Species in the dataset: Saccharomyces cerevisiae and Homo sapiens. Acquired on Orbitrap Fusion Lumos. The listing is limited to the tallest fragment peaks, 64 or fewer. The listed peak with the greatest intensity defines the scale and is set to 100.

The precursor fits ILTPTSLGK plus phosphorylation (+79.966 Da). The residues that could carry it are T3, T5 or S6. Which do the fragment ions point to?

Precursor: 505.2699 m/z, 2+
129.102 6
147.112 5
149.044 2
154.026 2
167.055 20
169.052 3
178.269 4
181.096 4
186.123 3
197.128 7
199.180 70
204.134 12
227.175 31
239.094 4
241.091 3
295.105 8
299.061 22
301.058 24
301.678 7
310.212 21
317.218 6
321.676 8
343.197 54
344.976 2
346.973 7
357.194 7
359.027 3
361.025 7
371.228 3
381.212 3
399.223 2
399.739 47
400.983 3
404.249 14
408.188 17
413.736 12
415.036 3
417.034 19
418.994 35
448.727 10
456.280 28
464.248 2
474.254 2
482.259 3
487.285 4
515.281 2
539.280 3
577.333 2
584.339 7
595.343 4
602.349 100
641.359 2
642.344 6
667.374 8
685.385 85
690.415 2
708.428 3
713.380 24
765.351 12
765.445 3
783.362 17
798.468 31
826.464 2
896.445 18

ILT[Phospho]PTSLGK, modified at T3. ion(s): y6++ at 301.678, b3 at 408.188 and y6 at 602.349 | fits: T3 | does not fit: T5. Evidence: y4 at 404.249, b3 at 408.188 and y6 at 602.349. Fits T3. Does not fit S6.

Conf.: very high, 99%
Explained peaks: y1 147.112, y2 204.134, y3 317.218, y4 404.249, y6 602.349, y6++ 301.678, y7 783.362, y8 896.445, y8++ 448.727, b2 227.175, b3 408.188, y1-H2O 129.102, y2-H2O 186.123, y5-H2O 487.285, y6-H2O 584.339, y7-H3PO4 685.385, y7-H2O 765.351, y7-H3PO4++ 343.197, y8-H3PO4 798.468, y8-H3PO4++ 399.739, b3-H3PO4 310.212, b6-H3PO4 595.343, b7-H3PO4 708.428, b8-H3PO4 765.445, a2 199.180, precursor-H3PO4++ 456.280, internal LT[Phospho] 295.105, internal PTSL 399.223